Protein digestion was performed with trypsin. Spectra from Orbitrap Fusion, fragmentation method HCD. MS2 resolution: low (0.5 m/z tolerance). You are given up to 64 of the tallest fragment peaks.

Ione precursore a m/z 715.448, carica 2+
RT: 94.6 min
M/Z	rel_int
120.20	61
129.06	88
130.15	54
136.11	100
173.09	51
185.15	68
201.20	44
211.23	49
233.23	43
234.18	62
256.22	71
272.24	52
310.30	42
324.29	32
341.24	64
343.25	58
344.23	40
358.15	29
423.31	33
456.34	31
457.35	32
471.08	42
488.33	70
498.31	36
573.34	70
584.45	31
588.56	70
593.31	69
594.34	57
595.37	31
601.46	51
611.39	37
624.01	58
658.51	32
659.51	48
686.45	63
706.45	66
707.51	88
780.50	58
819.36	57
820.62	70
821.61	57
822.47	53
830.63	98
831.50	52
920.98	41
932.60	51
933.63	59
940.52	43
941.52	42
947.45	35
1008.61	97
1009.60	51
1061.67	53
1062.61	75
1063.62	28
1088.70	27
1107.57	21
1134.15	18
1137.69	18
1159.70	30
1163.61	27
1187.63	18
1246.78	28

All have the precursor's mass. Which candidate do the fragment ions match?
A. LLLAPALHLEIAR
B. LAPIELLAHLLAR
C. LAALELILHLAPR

C fits best. How many b and y ions does each candidate match? 4 for A, 4 for B and 13 for C.

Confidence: secure
Identified fragments:
  185.15 b(2)+
  256.22 b(3)+
  272.24 y(2)+
  343.25 y(3)+
  456.34 y(4)+
  498.31 b(5)+
  593.31 y(5)+
  611.39 b(6)+
  932.60 y(8)+
  1061.67 y(9)+